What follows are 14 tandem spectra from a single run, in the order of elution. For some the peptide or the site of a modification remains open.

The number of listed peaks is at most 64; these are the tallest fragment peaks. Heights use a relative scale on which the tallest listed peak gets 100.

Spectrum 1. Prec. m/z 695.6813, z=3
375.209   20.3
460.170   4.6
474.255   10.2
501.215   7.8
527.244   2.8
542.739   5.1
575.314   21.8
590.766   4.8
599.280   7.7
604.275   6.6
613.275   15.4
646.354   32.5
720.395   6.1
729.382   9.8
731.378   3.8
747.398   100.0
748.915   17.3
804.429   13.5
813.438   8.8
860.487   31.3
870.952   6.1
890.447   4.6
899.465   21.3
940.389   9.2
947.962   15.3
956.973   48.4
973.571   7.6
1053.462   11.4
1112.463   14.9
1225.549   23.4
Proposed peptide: TADGDEGGKH(ox)QLITATVNGGK
Confidence: 0.70
Close rivals: none close
Fragment annotation:
575.31 y6
646.35 y7
747.40 y8
860.49 y9
973.57 y10
748.92 y15^2+
813.44 y16^2+
870.95 y17^2+
899.47 y18^2+
956.97 y19^2+
460.17 b5
1112.46 b11
1225.55 b12
613.28 b12^2+
804.43 y16-H2O^2+
890.45 y18-H2O^2+
947.96 y19-H2O^2+
604.28 b12-H2O^2+

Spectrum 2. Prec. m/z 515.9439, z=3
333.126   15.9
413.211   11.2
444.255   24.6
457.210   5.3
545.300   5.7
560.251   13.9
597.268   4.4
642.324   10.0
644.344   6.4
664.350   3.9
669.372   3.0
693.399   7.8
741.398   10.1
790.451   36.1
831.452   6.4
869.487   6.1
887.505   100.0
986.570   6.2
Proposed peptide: NIANM(ox)VPPFDK(cam)VK
Confidence: 0.35
Close rivals: none close
Fragment annotation:
693.40 y5
790.45 y6
887.51 y7
444.26 y7^2+
986.57 y8
413.21 b4
560.25 b5
869.49 y7-H2O
333.13 internal ANM(ox)
457.21 internal PPFD
642.32 internal PPFDK(cam)
644.34 internal PFDK(cam)V
741.40 internal PPFDK(cam)V

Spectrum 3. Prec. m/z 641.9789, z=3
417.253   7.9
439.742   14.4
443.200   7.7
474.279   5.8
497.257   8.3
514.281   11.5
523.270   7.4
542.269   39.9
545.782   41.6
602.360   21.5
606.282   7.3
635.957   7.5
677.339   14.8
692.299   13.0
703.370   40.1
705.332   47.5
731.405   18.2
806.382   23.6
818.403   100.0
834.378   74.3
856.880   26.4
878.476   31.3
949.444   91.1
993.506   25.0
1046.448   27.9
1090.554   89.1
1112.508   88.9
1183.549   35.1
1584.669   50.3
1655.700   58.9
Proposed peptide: NRDGVYEPDFEK(cam)LER
Confidence: 0.65
Close rivals: NRDGVYEPDFEKLE(cam)R (prob. 0.05)
The fragments leave the site open.
Fragment annotation, assuming the first:
417.25 y3
602.36 y4
731.41 y5
878.48 y6
439.74 y6^2+
993.51 y7
497.26 y7^2+
1090.55 y8
545.78 y8^2+
443.20 b4
542.27 b5
705.33 b6
834.38 b7
1046.45 b9
677.34 a6
806.38 a7

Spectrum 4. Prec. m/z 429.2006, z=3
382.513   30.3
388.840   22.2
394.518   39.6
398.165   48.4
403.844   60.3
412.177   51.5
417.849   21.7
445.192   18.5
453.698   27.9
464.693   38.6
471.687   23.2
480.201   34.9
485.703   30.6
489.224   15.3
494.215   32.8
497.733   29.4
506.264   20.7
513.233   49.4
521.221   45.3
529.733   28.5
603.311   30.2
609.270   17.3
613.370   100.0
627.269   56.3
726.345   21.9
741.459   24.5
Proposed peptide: NIANM(ox)VPPFDK with an aluminium ion in place of three protons (+23.958 Da); the site is not settled
Confidence: 0.40
Close rivals: none close
Fragment annotation:
627.27 y5
726.35 y6
494.22 y8^2+
529.73 y9^2+
609.27 y5-H2O
485.70 y8-NH3^2+
497.73 y9-CH4SO^2+
521.22 y9-NH3^2+

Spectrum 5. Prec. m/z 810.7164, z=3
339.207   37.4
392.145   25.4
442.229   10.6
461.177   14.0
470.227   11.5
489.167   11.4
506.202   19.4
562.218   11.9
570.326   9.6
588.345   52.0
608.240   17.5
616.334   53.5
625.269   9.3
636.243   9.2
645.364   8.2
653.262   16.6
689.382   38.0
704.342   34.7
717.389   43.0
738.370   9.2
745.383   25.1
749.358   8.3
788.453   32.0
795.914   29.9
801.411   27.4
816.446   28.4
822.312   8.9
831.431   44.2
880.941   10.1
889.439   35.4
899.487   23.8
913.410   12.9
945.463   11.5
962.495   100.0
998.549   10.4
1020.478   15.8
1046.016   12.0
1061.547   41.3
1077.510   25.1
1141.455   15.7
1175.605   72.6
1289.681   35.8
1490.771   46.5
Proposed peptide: FEDNFDATSNLNVM(ox)VT(fo)PTDKK
Confidence: 0.15
Close rivals: FEDNFDATSNLNVM(ox)VTPT(fo)DKK (prob. 0.15)
The fragments leave the site open.
Fragment annotation, assuming the first:
588.35 y5
717.39 y6
816.45 y7
1289.68 y11
1490.77 y13
889.44 y16^2+
1077.51 y19^2+
392.15 b3
506.20 b4
653.26 b5
1141.46 b10
570.33 y5-H2O
899.49 y8-CH4SO
945.46 y8-H2O
880.94 y16-NH3^2+
489.17 b4-NH3
636.24 b5-NH3
822.31 b7-NH3
625.27 a5

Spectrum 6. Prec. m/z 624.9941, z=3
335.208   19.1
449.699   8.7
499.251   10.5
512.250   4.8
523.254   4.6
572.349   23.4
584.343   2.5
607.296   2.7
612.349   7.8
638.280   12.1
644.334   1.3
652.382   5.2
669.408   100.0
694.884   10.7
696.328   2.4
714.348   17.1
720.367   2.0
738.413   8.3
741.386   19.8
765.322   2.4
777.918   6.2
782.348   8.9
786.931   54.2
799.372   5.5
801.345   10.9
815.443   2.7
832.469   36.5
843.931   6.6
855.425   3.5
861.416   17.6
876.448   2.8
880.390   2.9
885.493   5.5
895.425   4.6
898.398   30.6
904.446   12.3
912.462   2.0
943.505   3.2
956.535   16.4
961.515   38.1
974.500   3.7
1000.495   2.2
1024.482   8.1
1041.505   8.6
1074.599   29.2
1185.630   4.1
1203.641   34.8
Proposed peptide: WNPSK(cam)EIEYPGQVLR
Confidence: 0.75
Close rivals: none close
Fragment annotation:
572.35 y5
669.41 y6
335.21 y6^2+
832.47 y7
961.52 y8
1074.60 y9
1203.64 y10
694.88 y11^2+
786.93 y13^2+
799.37 b6
912.46 b7
1041.51 b8
652.38 y6-NH3
815.44 y7-NH3
943.51 y8-H2O
1185.63 y10-H2O
777.92 y13-H2O^2+
782.35 b6-NH3
1024.48 b8-NH3
512.25 b8-H2O^2+
499.25 internal PSK(cam)E
741.39 internal PSK(cam)EIE

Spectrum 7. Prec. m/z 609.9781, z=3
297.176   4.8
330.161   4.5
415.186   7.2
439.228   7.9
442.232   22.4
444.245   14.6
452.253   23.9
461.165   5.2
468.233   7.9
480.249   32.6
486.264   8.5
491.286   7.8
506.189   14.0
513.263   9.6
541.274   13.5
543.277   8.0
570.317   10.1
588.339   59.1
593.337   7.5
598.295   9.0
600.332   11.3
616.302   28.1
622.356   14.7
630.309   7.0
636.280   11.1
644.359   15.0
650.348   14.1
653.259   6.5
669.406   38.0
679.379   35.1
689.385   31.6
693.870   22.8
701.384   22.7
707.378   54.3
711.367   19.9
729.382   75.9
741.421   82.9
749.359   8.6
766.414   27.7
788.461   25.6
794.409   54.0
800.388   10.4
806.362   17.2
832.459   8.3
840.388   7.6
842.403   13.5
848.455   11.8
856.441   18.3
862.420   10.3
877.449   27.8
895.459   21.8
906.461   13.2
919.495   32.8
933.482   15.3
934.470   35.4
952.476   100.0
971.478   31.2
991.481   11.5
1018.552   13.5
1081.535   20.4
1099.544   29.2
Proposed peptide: SKVEDGIFGTSGGIGFT(fo)K
Confidence: 0.60
Close rivals: SKVEDGIFGTS(fo)GGIGFTK (prob. 0.20); SKVEDGIFGT(fo)SGGIGFTK (prob. 0.05)
The fragments leave the site open.
Fragment annotation, assuming the first:
480.25 y4
593.34 y5
297.18 y5^2+
650.35 y6
707.38 y7
794.41 y8
895.46 y9
952.48 y10
1099.54 y11
444.25 b4
616.30 b6
729.38 b7
933.48 b9
877.45 y9-H2O
439.23 y9-H2O^2+
934.47 y10-H2O
468.23 y10-NH3^2+
1081.54 y11-H2O
541.27 y11-H2O^2+
862.42 y17-NH3^2+
598.30 b6-H2O
711.37 b7-H2O
701.38 a7
415.19 internal EDGI

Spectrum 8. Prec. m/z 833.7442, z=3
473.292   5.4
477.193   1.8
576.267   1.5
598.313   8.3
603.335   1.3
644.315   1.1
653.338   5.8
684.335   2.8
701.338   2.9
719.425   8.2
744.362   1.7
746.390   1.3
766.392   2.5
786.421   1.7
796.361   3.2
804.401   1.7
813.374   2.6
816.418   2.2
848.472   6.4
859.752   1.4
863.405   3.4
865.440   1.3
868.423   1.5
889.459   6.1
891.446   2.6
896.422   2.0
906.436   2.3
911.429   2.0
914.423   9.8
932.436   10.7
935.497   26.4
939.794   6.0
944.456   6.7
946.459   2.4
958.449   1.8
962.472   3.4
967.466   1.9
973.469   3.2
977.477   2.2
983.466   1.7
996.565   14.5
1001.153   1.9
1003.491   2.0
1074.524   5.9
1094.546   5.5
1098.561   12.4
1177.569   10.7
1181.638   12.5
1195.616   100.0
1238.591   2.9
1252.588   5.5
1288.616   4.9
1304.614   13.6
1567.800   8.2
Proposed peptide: TEAADAK(cam)STPFQPYSEVFGIQR
Confidence: 0.25
Close rivals: (cam)-TEAADAKSTPFQPYSEVFGIQR (prob. 0.05)
The fragments leave the site open.
Fragment annotation, assuming the first:
473.29 y4
719.43 y6
848.47 y7
935.50 y8
1098.56 y9
1195.62 y10
598.31 y10^2+
1567.80 y13
744.36 b7
932.44 b9
1304.61 b12
701.34 b13^2+
603.34 y5-NH3
653.34 y11-H2O^2+
813.37 b8-H2O
914.42 b9-H2O
576.27 internal PYSEV

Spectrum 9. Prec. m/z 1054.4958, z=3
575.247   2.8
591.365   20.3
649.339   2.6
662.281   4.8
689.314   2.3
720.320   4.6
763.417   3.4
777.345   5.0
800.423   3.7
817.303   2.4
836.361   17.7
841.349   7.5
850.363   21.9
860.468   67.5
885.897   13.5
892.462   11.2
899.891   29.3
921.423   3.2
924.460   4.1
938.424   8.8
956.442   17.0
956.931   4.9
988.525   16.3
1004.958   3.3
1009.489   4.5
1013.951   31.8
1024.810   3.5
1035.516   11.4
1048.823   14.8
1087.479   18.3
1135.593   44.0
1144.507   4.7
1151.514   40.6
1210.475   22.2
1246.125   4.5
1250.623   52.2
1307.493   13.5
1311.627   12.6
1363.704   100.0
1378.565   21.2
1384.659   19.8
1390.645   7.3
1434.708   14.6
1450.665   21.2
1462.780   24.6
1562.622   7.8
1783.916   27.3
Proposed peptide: YM(ox)VFACSDSRVCPSHVLDFQPGDAFVVR
Confidence: 0.90
Close rivals: none close
Fragment annotation:
591.37 y5
763.42 y7
860.47 y8
988.53 y9
1135.59 y10
1250.62 y11
1363.70 y12
1462.78 y13
800.42 y14^2+
1783.92 y16
892.46 y16^2+
1378.57 b12
850.36 b15^2+
899.89 b16^2+
956.44 b17^2+
1013.95 b18^2+
1087.48 b19^2+
1151.51 b20^2+
841.35 b15-H2O^2+
1004.96 b18-H2O^2+
1048.82 precursor-NH3^3+

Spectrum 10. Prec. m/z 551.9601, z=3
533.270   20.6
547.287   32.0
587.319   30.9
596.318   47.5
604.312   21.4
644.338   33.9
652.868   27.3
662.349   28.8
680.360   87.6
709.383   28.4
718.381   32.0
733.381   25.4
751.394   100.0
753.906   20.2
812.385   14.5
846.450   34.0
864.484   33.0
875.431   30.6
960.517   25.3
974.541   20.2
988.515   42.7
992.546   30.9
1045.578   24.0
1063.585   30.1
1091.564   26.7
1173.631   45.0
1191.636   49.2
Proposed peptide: FAMLGAAGAIAPEILGK plus an aluminium ion in place of three protons (+23.958 Da), site not determined
Confidence: 0.90
Close rivals: none close
Fragment annotation:
680.36 y6
751.39 y7
864.48 y8
992.55 y10
1063.59 y11
1191.64 y13
596.32 y13^2+
652.87 y14^2+
718.38 y15^2+
753.91 y16^2+
662.35 y6-H2O
733.38 y7-H2O
846.45 y8-H2O
974.54 y10-H2O
1045.58 y11-H2O
1173.63 y13-H2O
587.32 y13-H2O^2+
644.34 y14-NH3^2+
709.38 y15-H2O^2+

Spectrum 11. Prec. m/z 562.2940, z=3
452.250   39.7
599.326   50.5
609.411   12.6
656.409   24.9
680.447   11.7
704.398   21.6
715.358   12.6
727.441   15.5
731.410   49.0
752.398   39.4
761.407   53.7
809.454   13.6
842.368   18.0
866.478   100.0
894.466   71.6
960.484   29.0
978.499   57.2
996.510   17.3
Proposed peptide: YGGVGAAIEYAVLHLK and an aluminium ion in place of three protons (+23.958 Da), position not fixed by the fragments
Confidence: 0.40
Close rivals: none close
Fragment annotation:
609.41 y5
680.45 y6
996.51 y8
761.41 y15^2+
842.37 b9
978.50 y8-H2O
752.40 y15-H2O^2+

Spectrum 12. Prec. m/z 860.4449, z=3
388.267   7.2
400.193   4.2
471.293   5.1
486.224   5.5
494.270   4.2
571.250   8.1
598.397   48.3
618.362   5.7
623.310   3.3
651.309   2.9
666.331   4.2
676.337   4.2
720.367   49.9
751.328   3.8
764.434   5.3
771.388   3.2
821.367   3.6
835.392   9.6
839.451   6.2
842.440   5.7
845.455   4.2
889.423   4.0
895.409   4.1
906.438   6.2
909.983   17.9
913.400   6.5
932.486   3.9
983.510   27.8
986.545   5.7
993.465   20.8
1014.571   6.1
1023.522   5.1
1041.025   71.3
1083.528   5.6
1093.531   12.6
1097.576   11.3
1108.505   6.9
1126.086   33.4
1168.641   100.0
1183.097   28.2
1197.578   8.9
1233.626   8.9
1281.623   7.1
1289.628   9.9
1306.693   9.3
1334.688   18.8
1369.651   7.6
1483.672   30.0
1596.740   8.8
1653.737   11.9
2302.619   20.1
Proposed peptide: ITNGLDFEDK(fo)LHPGGPFDPLGLAK
Confidence: 0.40
Close rivals: none close
Fragment annotation:
598.40 y6
1014.57 y10
1168.64 y12
845.46 y16^2+
909.98 y17^2+
983.51 y18^2+
1041.03 y19^2+
1097.58 y20^2+
1126.09 y21^2+
1183.10 y22^2+
1233.63 y23^2+

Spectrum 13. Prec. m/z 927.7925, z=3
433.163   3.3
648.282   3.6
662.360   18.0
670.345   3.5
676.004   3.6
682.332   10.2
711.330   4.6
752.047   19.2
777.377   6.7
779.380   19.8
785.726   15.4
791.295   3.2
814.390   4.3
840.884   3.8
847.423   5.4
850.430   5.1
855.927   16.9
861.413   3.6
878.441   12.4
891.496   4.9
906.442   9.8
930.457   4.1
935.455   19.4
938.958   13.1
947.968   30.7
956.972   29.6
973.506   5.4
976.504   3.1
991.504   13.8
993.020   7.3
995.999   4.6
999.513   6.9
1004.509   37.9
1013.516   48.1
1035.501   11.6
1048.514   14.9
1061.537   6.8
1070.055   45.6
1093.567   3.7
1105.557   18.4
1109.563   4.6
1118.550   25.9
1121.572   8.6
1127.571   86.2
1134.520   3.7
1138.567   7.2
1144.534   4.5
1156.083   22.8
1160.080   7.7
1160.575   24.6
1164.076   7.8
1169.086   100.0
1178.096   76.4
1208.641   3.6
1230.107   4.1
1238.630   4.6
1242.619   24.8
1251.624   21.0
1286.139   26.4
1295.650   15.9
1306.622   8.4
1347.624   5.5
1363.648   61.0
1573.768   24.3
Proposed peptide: GPLNNWATH(cam)LSDPLHTTIIDTFSSS
Confidence: 0.65
Close rivals: none close
Fragment annotation:
682.33 b6
1048.51 b9
1363.65 b12
1573.77 b14
855.93 b15^2+
906.44 b16^2+
956.97 b17^2+
1013.52 b18^2+
1070.06 b19^2+
1127.57 b20^2+
1178.10 b21^2+
1251.62 b22^2+
847.42 b15-NH3^2+
947.97 b17-H2O^2+
1004.51 b18-H2O^2+
1061.54 b19-NH3^2+
1118.55 b20-H2O^2+
1169.09 b21-H2O^2+
1242.62 b22-H2O^2+
1286.14 b23-H2O^2+

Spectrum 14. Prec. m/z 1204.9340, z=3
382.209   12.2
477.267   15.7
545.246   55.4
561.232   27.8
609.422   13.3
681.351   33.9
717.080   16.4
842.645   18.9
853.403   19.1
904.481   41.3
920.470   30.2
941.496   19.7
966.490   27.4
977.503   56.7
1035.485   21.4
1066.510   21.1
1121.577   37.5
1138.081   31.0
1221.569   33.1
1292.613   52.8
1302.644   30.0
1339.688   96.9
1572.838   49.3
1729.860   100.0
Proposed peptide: IGGGPLGEGLDPLYPGGAFDPLNLAE(cam)DPEAFSELK
Confidence: 0.30
Close rivals: none close
Fragment annotation:
920.47 y8
1035.49 y9
1221.57 y10
1292.61 y11
1729.86 y15
382.21 b5
681.35 b8
966.49 b11
1339.69 b14

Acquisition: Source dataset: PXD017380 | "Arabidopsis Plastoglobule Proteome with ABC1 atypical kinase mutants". Sample organism: Arabidopsis thaliana. Sample conditions: strain: Col-0; time: 2.5 weeks growth; medium: soil, 16 hour photoperiod. Peptides were generated by digestion with trypsin. Acquisition was done on Q Exactive.